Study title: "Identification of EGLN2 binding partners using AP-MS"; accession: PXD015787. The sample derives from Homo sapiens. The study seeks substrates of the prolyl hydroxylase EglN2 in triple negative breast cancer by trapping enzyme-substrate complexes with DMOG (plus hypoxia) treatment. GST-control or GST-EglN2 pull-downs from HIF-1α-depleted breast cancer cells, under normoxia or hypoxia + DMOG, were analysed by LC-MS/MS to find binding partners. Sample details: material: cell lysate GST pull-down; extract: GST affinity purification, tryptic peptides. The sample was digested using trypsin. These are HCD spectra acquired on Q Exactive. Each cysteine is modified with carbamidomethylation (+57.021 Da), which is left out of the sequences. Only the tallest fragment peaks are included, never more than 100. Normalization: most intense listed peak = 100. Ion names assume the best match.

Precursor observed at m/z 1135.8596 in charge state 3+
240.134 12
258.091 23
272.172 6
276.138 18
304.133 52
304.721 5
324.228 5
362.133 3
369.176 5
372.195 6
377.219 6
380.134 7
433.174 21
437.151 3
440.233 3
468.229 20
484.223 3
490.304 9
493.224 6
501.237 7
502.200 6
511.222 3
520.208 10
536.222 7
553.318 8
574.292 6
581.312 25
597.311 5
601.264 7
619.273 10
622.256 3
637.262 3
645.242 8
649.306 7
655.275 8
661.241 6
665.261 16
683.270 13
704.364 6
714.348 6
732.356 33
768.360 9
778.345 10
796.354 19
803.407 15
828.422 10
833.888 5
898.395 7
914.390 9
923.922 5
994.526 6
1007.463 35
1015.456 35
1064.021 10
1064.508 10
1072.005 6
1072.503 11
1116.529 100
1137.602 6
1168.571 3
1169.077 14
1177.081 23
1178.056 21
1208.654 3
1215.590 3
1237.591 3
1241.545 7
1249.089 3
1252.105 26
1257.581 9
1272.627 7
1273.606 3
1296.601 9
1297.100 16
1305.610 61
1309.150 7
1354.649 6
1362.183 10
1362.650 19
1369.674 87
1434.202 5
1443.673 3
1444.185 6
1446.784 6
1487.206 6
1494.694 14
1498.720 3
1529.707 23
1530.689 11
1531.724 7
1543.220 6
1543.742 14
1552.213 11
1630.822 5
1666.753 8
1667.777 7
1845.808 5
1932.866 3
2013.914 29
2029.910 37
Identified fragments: none
Assignment: not identified
Measured neutral mass: 3404.557 Da